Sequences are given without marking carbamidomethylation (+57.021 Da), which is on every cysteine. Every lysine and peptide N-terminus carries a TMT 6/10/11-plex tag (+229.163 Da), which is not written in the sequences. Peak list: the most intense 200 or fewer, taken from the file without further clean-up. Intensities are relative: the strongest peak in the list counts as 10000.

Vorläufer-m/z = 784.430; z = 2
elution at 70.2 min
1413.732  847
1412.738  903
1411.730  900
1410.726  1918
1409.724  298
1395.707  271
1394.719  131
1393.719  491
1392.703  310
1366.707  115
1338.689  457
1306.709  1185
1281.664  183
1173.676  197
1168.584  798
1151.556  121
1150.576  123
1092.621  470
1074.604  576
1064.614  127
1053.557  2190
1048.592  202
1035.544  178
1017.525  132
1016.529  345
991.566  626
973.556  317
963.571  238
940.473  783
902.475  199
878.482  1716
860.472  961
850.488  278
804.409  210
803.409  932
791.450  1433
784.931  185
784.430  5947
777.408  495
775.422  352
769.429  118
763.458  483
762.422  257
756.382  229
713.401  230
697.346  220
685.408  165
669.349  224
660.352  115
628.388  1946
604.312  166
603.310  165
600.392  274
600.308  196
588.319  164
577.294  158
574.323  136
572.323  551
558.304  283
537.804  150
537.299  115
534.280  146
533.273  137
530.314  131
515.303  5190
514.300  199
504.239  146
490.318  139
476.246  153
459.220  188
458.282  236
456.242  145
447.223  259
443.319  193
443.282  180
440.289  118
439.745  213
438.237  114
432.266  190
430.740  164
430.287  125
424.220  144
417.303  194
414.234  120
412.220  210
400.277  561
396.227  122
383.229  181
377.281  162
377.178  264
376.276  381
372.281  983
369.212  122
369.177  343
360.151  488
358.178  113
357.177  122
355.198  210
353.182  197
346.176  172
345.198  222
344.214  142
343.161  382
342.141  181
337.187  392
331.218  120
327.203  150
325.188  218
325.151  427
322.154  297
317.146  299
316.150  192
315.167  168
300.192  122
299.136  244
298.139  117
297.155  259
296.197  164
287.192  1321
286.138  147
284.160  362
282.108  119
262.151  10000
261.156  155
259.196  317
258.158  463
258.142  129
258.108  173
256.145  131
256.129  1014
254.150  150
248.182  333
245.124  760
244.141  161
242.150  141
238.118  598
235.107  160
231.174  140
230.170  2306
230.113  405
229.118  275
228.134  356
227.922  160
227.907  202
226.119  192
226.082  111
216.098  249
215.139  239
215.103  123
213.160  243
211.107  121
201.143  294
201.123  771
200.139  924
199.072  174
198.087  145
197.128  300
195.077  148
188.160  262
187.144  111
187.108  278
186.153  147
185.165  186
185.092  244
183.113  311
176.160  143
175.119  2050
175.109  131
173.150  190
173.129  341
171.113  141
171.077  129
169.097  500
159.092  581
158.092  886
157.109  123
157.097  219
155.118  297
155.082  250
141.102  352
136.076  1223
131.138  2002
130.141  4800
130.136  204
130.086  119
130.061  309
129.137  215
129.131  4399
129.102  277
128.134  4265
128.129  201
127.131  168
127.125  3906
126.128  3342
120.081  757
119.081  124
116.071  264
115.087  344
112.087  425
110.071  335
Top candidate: GIDIYSLTVDSR (almost certain)
PTMs: only the fixed ones
Molecular formula: C66[13C]4H115N16[15N]O23
Monoisotopic mass: 1566.8456 Da
Intensity explained: 68%
Backbone bonds with an ion: 11 of 11
Measured neutral mass: 1566.845 Da
Residues the ladder does not order: none
Assigned peaks: immonium R-NH3 (112.087), tag reporter (126.128), tag reporter (127.125), tag reporter (127.131), tag reporter (128.129), tag reporter (128.134), tag reporter (129.131), tag reporter (129.137), tag reporter (130.136), tag reporter (130.141), tag reporter (131.138), immonium Y (136.076), y1-H2O (157.109), y1-NH3 (158.092), int(SL-CO) (173.129), y1 (175.119), int(SL-H2O) (183.113), int(VD-CO) (187.108), int(LT-CO) (187.144), int(LT-H2O) (197.128), int(SL) (201.123), int(VD) (215.103), int(LT) (215.139), int(ID) (229.118), intact tag (230.170), intact tag 13C (231.174), y2-H2O (244.141), y2-NH3 (245.124), a1 (259.196), y2 (262.151), b1 (287.192), int(TVD-H2O) (298.139), int(TVD) (316.150), y3-NH3 (360.151), a2 (372.281), y3 (377.178), b2 (400.277), y4-NH3 (459.220), y4 (476.246), b3 (515.303), y5 (577.294), a4 (600.392), b4 (628.388), a5 (763.458), p-H2O++ (775.422), y7 (777.408), p++ (784.430), p++ 13C (784.931), b5 (791.450), a6 (850.488), b6-H2O (860.472), b6 (878.482), y8 (940.473), a7 (963.571), b7-H2O (973.556), b7 (991.566), y9-H2O (1035.544), y9 (1053.557), a8 (1064.614), b8-H2O (1074.604), b8 (1092.621), y10-H2O (1150.576), y10-NH3 (1151.556), y10 (1168.584), b9-H2O (1173.676), y11 (1281.664), b10 (1306.709)

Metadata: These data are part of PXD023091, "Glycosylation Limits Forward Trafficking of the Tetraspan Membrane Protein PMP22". Sample source (organism): Homo sapiens. Experimental condition: strain: HEK293; material: cell lysate; treatment: anti-myc co-immunoprecipitation (PMP22 bait); extract: anti-myc immunoprecipitate; method: TMT 6-plex, MudPIT LC-MS/MS. The proteins underwent trypsin digestion. Method used for fragmentation: HCD.